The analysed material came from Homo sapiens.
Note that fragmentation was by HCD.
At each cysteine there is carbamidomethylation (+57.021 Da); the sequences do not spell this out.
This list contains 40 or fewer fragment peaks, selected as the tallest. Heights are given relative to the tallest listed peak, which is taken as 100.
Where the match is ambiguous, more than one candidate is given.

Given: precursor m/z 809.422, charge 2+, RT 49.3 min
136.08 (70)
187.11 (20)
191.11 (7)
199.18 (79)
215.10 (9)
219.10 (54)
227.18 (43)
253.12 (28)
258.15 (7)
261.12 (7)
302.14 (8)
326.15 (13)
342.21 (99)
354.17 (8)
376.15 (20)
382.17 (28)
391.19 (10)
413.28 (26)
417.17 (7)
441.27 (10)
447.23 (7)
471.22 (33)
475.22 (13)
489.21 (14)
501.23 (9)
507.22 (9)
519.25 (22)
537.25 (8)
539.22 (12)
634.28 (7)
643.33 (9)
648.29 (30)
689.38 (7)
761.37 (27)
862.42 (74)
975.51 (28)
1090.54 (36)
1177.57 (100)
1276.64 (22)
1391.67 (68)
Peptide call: LLDVSDITLEQDEK (prob. 99%)
Formula: C69H116N16O28; Calculated mass: 1616.8145 Da; Backbone bonds with an ion: 10 of 13; From protein: Uncharacterized protein C16orf46 (C16orf46, Q6P387); Location: 44-57; Protein's organism: Homo sapiens; Order not fixed by the main ion series: D12-K14
What each peak is: 391.19 (y3); 519.25 (y4); 648.29 (y5); 761.37 (y6); 862.42 (y7); 975.51 (y8); 1090.54 (y9); 1177.57 (y10); 1276.64 (y11); 1391.67 (y12); 227.18 (b2); 342.21 (b3); 441.27 (b4); 643.33 (b6); 258.15 (y2-H2O); 199.18 (a2); 413.28 (a4); 187.11 (int. VS); 215.10 (int. DV); 302.14 (int. DVS); 417.17 (int. DVSD)